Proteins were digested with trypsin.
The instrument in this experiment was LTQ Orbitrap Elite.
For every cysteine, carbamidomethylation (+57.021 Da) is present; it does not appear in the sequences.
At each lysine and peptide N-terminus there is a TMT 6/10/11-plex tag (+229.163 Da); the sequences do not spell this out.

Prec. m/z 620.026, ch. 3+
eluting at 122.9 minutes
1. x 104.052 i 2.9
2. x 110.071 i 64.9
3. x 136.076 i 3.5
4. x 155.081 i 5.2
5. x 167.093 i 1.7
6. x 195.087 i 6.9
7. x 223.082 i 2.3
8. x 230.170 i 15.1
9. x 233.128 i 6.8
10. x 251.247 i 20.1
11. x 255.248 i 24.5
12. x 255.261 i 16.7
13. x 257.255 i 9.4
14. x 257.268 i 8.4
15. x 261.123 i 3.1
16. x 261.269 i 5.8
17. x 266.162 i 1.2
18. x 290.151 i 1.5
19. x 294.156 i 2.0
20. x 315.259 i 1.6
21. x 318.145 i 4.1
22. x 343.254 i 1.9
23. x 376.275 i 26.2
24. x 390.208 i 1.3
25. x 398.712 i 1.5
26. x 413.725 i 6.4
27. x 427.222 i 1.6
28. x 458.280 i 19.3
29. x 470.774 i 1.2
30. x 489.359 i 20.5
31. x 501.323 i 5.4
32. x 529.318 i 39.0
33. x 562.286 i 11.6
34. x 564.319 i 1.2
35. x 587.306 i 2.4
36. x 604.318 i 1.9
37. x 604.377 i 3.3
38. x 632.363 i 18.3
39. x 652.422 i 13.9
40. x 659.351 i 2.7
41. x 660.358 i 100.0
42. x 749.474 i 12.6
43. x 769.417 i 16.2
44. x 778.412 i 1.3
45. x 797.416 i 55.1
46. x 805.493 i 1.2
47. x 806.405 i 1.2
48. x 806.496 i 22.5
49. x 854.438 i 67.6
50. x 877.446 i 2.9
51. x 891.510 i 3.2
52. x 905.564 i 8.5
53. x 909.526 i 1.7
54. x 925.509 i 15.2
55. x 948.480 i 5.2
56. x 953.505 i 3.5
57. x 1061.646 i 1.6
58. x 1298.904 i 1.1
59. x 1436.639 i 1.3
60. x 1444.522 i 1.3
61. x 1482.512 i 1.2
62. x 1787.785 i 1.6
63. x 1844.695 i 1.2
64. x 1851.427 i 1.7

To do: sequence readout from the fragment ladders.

The precursor has m/z 620.026 and charge 3+, which gives a neutral mass of 1857.056 Da.

Reading from the C-terminal end, the y series starts at water plus a proton (19.018):
y1 376.275: +357.257 = K(+229.16)
y2 489.359: +113.084 = L/I
y3 652.422: +163.063 = Y
y4 749.474: +97.052 = P
y5 806.496: +57.022 = G
y6 905.564: +99.068 = V
y ion 1061.646: +156.082 = perhaps R, or G + V (order unknown)
Step from the final y ion to the whole peptide (MH+): 796.42 = a stretch that the mass alone does not identify

The b series is read from the N-terminus and starts from a proton (1.007):
b1 343.254: +342.247 = L/I with the terminal +229.16
b2 458.280: +115.026 = D
b3 529.318: +71.038 = A
b4 660.358: +131.040 = M
b5 797.416: +137.058 = H
b6 854.438: +57.022 = G
b7 953.505: +99.067 = V

This spectrum was matched to LDAMHGVVGPYIK, which has a computed mass of 1857.059 Da. The ladders do not distinguish L from I.

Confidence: 0.99
Ions assigned:
104.052,M immonium
110.071,H immonium
136.076,Y immonium
155.081,internal-GP
167.093,internal-HG-CO
195.087,internal-HG
230.170,intact tag
233.128,internal-PY-CO
261.123,internal-PY
294.156,internal-HGV
315.259,a1
318.145,internal-GPY
343.254,b1
376.275,y1
390.208,b5-H2O 2+
458.280,b2
489.359,y2
501.323,a3
529.318,b3
632.363,a4
652.422,y3
660.358,b4
749.474,y4
769.417,a5
797.416,b5
806.496,y5
854.438,b6
905.564,y6
925.509,a7
953.505,b7
1061.646,y8
Looks chimeric with: MSNPFAAPYTATK, charge 3, m/z 619.67; its peaks: b3 562.286, b5 806.405, b6 877.446, y6 909.526, b7 948.480